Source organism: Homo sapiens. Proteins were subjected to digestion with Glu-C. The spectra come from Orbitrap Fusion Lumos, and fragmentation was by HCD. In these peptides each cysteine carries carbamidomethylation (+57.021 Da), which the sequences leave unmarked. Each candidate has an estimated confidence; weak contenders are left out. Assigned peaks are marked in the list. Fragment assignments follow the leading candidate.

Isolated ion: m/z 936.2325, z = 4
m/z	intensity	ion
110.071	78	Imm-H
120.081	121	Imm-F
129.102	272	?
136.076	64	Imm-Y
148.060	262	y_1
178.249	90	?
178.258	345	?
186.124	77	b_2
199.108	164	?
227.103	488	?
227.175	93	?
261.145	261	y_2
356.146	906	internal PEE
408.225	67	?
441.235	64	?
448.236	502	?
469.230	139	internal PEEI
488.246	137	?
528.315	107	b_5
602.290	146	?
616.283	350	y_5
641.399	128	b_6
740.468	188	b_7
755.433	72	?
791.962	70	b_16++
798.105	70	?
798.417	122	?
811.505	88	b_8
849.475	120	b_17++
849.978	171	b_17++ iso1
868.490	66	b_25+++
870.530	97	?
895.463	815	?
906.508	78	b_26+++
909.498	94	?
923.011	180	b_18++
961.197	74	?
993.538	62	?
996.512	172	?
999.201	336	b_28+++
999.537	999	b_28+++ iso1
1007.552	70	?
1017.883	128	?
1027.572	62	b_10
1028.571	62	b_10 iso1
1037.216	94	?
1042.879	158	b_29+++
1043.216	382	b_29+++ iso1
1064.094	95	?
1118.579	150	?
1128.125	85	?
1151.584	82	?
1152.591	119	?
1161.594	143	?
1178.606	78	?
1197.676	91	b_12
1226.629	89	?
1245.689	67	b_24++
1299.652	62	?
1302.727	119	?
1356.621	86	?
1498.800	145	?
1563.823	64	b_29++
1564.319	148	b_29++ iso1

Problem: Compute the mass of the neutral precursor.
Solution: From (m/z − 1.00728) × 4 we get 3740.901 Da.

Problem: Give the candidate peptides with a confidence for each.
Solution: GKKDVLVATDVASKGLDFPAIQHVINYDMPEEIE
Probability: 99%
Next best: none

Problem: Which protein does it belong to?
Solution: Probable ATP-dependent RNA helicase DDX41 (DDX41, Q9UJV9), residues 481 to 514.